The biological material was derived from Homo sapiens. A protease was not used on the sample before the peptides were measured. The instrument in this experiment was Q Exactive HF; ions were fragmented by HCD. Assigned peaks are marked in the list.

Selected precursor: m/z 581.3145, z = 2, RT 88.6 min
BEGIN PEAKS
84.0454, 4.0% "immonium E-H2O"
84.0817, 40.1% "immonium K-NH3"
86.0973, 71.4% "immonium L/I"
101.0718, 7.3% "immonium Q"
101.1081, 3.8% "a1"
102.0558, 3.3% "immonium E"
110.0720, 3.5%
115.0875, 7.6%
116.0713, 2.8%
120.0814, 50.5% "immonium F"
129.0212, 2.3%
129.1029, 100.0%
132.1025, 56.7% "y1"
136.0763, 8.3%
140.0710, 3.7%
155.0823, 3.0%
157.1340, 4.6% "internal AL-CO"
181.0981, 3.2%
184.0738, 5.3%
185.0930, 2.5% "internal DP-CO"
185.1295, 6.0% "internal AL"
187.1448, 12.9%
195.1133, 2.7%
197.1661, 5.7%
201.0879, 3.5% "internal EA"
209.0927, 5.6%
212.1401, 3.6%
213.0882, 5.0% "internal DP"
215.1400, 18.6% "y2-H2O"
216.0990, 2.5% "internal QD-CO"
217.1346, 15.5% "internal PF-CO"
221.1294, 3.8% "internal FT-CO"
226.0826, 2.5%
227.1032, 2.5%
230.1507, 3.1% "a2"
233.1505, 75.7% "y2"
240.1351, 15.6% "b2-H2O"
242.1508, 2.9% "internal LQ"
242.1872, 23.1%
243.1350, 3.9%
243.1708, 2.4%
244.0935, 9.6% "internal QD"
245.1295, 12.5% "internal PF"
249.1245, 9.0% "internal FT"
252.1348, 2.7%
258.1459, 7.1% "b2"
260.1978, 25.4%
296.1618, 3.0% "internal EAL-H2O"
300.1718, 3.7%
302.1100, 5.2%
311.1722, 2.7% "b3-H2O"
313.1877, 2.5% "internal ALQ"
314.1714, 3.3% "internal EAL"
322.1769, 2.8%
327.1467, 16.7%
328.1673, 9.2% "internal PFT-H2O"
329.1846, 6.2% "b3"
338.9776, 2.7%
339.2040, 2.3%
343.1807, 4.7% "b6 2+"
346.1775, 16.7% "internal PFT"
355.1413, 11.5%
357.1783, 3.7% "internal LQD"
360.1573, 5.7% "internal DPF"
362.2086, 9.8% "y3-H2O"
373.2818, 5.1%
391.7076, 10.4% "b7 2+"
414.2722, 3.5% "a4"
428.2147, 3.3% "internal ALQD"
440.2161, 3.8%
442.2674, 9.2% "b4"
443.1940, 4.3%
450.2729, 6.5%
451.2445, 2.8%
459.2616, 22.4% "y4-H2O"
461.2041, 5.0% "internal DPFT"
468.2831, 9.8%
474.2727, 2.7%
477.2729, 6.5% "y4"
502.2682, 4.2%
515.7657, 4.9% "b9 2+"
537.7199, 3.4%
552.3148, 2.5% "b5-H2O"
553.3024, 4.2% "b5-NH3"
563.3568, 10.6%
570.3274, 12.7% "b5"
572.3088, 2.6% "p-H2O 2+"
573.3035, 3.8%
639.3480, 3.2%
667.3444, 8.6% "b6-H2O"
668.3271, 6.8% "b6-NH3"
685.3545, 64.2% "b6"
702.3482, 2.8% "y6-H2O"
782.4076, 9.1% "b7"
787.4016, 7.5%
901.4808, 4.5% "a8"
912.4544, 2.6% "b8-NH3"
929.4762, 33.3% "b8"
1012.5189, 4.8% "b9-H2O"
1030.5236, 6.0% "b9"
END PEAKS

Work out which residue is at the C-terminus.
Leucine or isoleucine, symbol L/I.

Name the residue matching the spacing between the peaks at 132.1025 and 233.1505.
Here the gap is 101.0480, a match for threonine (T) with its residue mass of 101.0477.

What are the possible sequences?
KEALQDPFTL (0.99)

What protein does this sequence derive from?
Protein KHNYN (KHNYN, O15037), residues 417 to 426.

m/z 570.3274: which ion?
m/z 570.3274 corresponds to b5, i.e. the first 5 residues (KEALQ), charge 1+.

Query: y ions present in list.
y1, y2 and y4.